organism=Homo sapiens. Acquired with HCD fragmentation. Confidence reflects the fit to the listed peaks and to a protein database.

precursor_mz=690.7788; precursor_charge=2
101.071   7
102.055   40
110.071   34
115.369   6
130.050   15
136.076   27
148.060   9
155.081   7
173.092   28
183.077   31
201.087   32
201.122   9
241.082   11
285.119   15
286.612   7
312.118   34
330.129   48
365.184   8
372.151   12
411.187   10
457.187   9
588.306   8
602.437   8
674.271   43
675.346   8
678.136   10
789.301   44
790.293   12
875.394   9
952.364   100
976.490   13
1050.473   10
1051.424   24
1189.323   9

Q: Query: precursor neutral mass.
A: Result 1379.543 Da; calc: (m/z − 1.00728) × 2.

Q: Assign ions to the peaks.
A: 148.060 [y1 +E]; 285.119 [y2 +H]; 372.151 [y3 +S]; 674.271 [y6 +SSQ]; 789.301 [y7 +D]; 952.364 [y8 +Y]; 1051.424 [y9 +V]; 201.087 [b2 +EA]; 330.129 [b3 +E]; 130.050 [y1-H2O]; 183.077 [b2-H2O]; 312.118 [b3-H2O]; 411.187 [b4-H2O]; 102.055 [a1]; 173.092 [a2]; 101.071 [Q immonium]; 110.071 [H immonium]; 136.076 [Y immonium]

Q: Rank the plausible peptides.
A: EAEVYDSSQSHE (secure, 99%)

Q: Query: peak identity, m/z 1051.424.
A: That's y9 at m/z 1051.424, in other words the last 9 residues (VYDSSQSHE), charge 1+.

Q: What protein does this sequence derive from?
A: A-kinase anchor protein 9 (AKAP9, Q99996), residues 3006 to 3017.

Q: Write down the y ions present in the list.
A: y1, y2, y3, y6, y7, y8 and y9.

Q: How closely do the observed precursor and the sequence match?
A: Error in ppm: -3.4 (calculated m/z 690.7811).